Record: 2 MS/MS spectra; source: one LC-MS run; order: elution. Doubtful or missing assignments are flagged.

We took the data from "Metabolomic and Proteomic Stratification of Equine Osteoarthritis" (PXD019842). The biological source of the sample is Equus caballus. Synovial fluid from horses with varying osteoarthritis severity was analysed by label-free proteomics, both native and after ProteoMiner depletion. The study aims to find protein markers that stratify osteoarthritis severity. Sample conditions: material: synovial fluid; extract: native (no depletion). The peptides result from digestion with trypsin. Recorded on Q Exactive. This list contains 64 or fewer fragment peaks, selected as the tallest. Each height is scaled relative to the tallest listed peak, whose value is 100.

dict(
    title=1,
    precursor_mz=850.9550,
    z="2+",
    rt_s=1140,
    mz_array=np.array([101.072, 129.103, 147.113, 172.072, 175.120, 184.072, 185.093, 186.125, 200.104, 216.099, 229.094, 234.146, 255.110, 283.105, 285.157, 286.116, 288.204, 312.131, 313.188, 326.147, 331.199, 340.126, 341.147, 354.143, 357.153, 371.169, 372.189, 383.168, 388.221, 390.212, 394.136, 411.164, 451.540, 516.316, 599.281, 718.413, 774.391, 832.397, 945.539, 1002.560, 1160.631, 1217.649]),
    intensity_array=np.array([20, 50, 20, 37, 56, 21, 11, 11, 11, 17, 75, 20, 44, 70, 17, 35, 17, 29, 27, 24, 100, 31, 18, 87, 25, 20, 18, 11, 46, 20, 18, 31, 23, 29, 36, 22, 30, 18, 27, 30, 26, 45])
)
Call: GNGAAISQGVQTTK[+57.0215]PSK
Reliability: 0.75
Fragment ions: y1 (147.11), y2 (234.15), y3 (331.20), y4 (516.32), y6 (718.41), y8 (945.54), y9 (1002.56), y11 (1217.65), b2 (172.07), b3 (229.09), b5 (371.17), y1-H2O (129.10), y3-H2O (313.19), b4-NH3 (283.11), b5-NH3 (354.14), int(PS) (185.09), int(GAA) (200.10), int(SQ) (216.10), int(QGV) (285.16), int(SQGV) (372.19), int(TTK[+57.0215]) (388.22), Q immonium (101.07)

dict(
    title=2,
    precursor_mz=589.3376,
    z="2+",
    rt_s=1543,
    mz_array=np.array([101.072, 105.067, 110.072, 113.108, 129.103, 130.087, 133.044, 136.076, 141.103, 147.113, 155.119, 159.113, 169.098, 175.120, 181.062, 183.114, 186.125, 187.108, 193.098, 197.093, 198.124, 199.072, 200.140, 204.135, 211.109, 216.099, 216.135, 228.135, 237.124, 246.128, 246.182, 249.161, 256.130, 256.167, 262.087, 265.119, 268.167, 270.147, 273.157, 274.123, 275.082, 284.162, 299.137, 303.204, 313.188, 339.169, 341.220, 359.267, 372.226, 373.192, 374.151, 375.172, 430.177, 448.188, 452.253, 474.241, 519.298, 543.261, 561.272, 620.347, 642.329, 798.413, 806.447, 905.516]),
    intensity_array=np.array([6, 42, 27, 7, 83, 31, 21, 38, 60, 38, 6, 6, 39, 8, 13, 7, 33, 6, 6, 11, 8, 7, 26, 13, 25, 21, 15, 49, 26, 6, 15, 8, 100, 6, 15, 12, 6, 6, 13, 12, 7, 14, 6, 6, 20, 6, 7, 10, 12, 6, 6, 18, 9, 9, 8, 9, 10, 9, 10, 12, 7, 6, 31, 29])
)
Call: [+57.0215]-SKVSVTC[+57.0215]LVK
Reliability: 0.50
Other candidates: SK[+57.0215]VSVTC[+57.0215]LVK [0.20]
Fragment ions under the best match: y1 (147.11), y2 (246.18), y3 (359.27), y4 (519.30), y5 (620.35), y7 (806.45), y8 (905.52), b2 (273.16), b3 (372.23), y1-H2O (129.10), y1-NH3 (130.09), b2-NH3 (256.13), int(C[+57.0215]LV) (373.19), int(TC[+57.0215]L) (375.17), int(SVTC[+57.0215]) (448.19), int(VTC[+57.0215]L) (474.24), C(cam) immonium (133.04)